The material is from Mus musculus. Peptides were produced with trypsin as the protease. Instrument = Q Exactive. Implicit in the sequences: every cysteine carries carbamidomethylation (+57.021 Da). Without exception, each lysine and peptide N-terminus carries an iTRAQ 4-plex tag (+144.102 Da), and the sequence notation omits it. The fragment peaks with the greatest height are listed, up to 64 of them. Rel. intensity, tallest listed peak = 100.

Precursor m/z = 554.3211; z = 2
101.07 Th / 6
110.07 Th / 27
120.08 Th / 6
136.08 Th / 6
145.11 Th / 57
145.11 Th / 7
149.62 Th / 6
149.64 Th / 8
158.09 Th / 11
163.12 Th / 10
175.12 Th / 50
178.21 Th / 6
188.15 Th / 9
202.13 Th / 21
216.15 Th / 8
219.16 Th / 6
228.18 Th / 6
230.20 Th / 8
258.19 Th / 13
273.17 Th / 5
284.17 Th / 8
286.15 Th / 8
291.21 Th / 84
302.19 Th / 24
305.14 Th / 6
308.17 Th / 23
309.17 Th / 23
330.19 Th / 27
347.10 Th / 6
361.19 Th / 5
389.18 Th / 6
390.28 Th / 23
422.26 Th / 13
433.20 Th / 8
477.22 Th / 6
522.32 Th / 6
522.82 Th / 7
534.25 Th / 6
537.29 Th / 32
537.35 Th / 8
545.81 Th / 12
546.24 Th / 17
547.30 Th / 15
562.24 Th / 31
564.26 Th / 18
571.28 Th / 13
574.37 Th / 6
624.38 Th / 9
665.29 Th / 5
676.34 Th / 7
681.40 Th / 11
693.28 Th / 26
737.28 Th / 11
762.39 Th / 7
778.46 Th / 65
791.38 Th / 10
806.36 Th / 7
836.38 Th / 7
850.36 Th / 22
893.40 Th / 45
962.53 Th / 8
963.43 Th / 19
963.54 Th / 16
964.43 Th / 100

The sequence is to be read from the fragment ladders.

The precursor's neutral mass is 1106.628 Da, given m/z 554.3211 and charge 2+.

y-ion series, C-terminus onward, starting at 19.018 (water plus a proton):
y1 291.21: +272.19 = K(+144.10)
y2 390.28: +99.07 = V
y3 537.35: +147.07 = F
y4 624.38: +87.03 = S
y5 681.40: +57.02 = G
y6 778.46: +97.06 = P
From: last y ion; to: whole peptide (MH+); difference: 329.17 = a mass that would fit A + N, or G + Q, after taking off the terminal +144.10

b ions in order from the N-terminus, measured from a proton (1.007):
b1 202.13: +201.12 = G with the terminal +144.10
b2 330.19: +128.06 = Q

The spectrum matches GQPGSFVK, whose calculated mass is 1106.633 Da.

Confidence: 99%
Interpreted peaks: 101.07 is immonium Q, 120.08 is immonium F, 145.11 is cleaved tag, 202.13 is b1, 291.21 is y1, 302.19 is a2, 330.19 is b2, 389.18 is internal-PGSF, 390.28 is y2, 537.35 is y3, 545.81 is p-NH3++, 624.38 is y4, 681.40 is y5, 778.46 is y6